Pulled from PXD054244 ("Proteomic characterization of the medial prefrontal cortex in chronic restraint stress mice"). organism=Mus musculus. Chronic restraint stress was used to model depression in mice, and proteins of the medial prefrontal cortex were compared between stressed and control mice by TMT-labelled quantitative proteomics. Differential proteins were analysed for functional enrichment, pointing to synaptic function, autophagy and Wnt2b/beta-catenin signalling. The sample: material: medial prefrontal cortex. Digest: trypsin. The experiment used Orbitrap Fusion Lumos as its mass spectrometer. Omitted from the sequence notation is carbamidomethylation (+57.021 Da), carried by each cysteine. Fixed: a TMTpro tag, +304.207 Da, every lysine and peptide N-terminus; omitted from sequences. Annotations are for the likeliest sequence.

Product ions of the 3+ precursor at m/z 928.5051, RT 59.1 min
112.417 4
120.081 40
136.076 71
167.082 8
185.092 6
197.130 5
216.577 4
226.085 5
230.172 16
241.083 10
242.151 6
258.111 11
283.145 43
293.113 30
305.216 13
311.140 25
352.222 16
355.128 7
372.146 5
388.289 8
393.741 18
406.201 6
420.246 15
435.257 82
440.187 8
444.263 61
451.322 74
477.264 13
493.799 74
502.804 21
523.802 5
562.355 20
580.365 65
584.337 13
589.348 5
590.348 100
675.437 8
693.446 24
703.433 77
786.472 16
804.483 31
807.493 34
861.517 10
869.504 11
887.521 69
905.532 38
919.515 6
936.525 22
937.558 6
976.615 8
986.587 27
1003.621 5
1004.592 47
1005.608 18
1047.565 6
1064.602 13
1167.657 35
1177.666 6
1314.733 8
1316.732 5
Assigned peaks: 120.081 is imm. F, 136.076 is imm. Y, 242.151 is internal LQ, 258.111 is internal QE, 283.145 is internal YF-CO, 293.113 is internal YE, 305.216 is intact tag, 311.140 is internal YF, 406.201 is internal YEL, 420.246 is b1, 451.322 is y1, 477.264 is b2, 523.802 is y6-H2O++, 562.355 is a3, 580.365 is y2, 589.348 is y7++, 590.348 is b3, 675.437 is y3-H2O, 693.446 is y3, 703.433 is b4, 786.472 is b5-H2O, 804.483 is b5, 807.493 is y4, 887.521 is b6-H2O, 905.532 is b6, 919.515 is y5-NH3, 936.525 is y5, 986.587 is b7-H2O, 1004.592 is b7, 1047.565 is y6-NH3, 1064.602 is y6, 1167.657 is b8, 1177.666 is y7, 1314.733 is b9
Ranked matches:
  DGLITTVYFYELQENLEK, 99%
PTMs: only the fixed ones
Molecular formula: C116[13C]14H201N23[15N]4O39
Calculated mass: 2782.4926 Da
Mass error: +0.3 ppm
Intensity explained: 70%
Bonds covered: 16 of 17
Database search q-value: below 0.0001
Organism: Mus musculus